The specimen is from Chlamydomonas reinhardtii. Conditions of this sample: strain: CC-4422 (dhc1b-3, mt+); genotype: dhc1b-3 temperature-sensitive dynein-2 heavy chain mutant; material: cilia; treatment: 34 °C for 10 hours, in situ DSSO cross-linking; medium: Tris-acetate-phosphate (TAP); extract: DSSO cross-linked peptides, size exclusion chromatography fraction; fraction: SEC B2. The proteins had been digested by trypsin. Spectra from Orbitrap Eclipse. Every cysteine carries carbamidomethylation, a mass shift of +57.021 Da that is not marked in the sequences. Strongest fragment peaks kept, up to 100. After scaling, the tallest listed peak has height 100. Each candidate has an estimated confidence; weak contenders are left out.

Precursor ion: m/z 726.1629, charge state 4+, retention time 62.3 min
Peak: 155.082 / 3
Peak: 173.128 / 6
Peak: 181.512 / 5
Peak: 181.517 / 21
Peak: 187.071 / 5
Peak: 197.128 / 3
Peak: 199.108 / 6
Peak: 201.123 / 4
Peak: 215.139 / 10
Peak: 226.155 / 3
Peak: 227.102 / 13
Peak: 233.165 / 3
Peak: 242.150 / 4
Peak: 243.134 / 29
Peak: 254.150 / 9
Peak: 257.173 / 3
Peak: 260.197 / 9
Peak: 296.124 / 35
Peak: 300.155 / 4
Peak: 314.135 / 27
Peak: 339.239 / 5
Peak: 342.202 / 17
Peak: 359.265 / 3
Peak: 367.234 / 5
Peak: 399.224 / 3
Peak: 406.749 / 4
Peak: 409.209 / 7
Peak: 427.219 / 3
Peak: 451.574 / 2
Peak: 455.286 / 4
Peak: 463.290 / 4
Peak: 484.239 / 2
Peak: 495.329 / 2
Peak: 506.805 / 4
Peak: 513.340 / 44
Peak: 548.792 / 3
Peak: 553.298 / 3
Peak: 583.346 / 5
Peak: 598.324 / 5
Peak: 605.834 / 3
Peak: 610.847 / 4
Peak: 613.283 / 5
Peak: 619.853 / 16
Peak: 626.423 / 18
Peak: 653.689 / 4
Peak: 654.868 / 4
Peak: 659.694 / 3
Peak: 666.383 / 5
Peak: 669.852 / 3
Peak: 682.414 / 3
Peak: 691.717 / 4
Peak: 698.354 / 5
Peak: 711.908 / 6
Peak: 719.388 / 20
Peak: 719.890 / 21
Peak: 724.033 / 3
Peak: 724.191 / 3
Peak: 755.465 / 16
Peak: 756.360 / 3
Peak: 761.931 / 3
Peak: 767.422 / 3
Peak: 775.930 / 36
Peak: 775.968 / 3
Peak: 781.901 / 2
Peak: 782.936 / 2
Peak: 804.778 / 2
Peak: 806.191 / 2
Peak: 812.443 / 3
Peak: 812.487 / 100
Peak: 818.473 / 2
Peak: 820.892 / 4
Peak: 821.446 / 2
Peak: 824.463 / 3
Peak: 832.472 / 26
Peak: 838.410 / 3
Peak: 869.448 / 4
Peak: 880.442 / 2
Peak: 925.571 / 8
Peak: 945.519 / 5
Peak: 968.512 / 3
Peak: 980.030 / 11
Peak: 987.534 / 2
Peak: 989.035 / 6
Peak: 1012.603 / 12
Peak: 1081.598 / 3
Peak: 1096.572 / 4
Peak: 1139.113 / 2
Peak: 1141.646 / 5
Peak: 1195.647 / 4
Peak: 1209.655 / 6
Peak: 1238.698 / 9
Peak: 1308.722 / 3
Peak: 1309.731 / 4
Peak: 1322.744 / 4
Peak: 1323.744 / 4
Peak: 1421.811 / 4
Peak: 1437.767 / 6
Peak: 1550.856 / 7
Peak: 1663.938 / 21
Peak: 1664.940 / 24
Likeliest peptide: LEVLQVENNRLELLPESLGELPGVIK (0.98)
Modifications: none; Intensity explained: 79%; Neutral mass: 2900.622 Da
Fragment ions: 260.20 is y2 | 359.27 is y3 | 513.34 is y5 | 257.17 is y5²⁺ | 626.42 is y6 | 755.47 is y7 | 812.49 is y8 | 406.75 is y8²⁺ | 925.57 is y9 | 463.29 is y9²⁺ | 1012.60 is y10 | 506.81 is y10²⁺ | 1141.65 is y11 | 1238.70 is y12 | 619.85 is y12²⁺ | 243.13 is b2 | 342.20 is b3 | 455.29 is b4 | 583.35 is b5 | 682.41 is b6 | 1195.65 is b10 | 598.32 is b10²⁺ | 1308.72 is b11 | 654.87 is b11²⁺ | 1437.77 is b12 | 719.39 is b12²⁺ | 1550.86 is b13 | 775.93 is b13²⁺ | 1663.94 is b14 | 832.47 is b14²⁺ | 945.52 is b16²⁺ | 989.04 is b17²⁺ | 610.85 is y12-H2O²⁺ | 767.42 is b13-NH3²⁺ | 980.03 is b17-H2O²⁺ | 215.14 is a2 | 155.08 is internal-PG | 173.13 is internal-SL-CO | 187.07 is internal-GE | 199.11 is internal-PE-CO | 201.12 is internal-SL | 227.10 is internal-PE | 242.15 is internal-LQ | 254.15 is internal-PGV | 296.12 is internal-PES-H2O | 300.16 is internal-LGE | 314.14 is internal-PES | 367.23 is internal-LPGV | 427.22 is internal-LPES | 484.24 is internal-PESLG | 613.28 is internal-PESLGE | 719.89 is b12²⁺ 13C | 1309.73 is b11 13C | 1664.94 is b14 13C